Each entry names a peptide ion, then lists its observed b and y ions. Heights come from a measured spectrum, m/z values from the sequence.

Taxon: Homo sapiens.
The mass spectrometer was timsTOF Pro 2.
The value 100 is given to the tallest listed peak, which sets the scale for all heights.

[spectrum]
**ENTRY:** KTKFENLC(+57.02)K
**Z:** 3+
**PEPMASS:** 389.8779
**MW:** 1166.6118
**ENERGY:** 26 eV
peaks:
230.150  13 b2
307.143  100 y2
358.245  17 b3
374.703  23 b6^2
420.228  39 y3
431.245  26 b7^2
469.742  15 y7^2
505.313  7 b4
511.260  31 b8^2
520.266  28 y8^2
534.270  44 y4
634.356  29 b5
663.313  33 y5
748.399  5 b6
810.381  56 y6
861.483  11 b7
938.476  11 y7

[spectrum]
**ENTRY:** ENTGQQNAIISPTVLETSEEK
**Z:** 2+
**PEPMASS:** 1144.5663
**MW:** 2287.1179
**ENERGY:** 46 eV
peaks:
530.221  100 b5
593.278  91 y5
956.443  19 b9
1069.527  79 b10
1132.573  96 y10
1219.605  47 y11
1332.689  21 y12

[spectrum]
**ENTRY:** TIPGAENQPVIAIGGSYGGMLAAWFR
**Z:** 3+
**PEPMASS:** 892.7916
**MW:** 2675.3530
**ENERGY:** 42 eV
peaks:
322.187  32 y2
440.250  10 b5
508.267  42 y3
579.304  70 y4
586.289  6 y10^2
629.805  13 y11^2
650.341  71 y5
683.336  9 b7
763.425  63 y6
811.394  40 b8
894.465  25 y7
908.447  16 b9
951.487  33 y8
1007.516  52 b10
1008.508  100 y9
1120.600  38 b11
1171.572  24 y10
1191.637  6 b12
1231.618  34 y24^2
1258.604  12 y11
1304.721  25 b13
1315.625  6 y12
1361.742  20 b14
1372.647  7 y13
1418.764  6 b15
1485.731  7 y14
1505.796  20 b16
1556.768  6 y15

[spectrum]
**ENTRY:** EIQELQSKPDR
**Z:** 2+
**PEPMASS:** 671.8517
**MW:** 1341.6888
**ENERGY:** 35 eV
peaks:
290.146  29 y2
371.193  24 b3
387.199  23 y3
500.235  30 b4
515.294  27 y4
602.326  15 y5
613.319  100 b5
730.384  39 y6
843.468  14 y7
972.511  6 y8
1100.569  14 y9

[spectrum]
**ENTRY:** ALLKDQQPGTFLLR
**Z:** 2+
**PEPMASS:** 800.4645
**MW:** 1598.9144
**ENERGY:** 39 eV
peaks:
288.203  72 y2
298.213  48 b3
401.287  67 y3
541.334  22 b5
548.355  44 y4
649.403  47 y5
669.393  56 b6
706.425  9 y6
797.452  100 b7
803.477  72 y7
931.536  27 y8
951.526  12 b9
1052.573  56 b10
1059.595  57 y9
1174.621  92 y10
1302.716  41 y11
1312.726  19 b12
1415.801  9 y12
1425.810  61 b13

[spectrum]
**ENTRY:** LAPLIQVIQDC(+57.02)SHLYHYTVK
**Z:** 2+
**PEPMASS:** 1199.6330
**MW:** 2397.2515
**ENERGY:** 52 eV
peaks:
395.265  100 b4
508.349  31 b5
510.292  15 y4
647.351  59 y5
1307.620  37 y10
1422.647  60 y11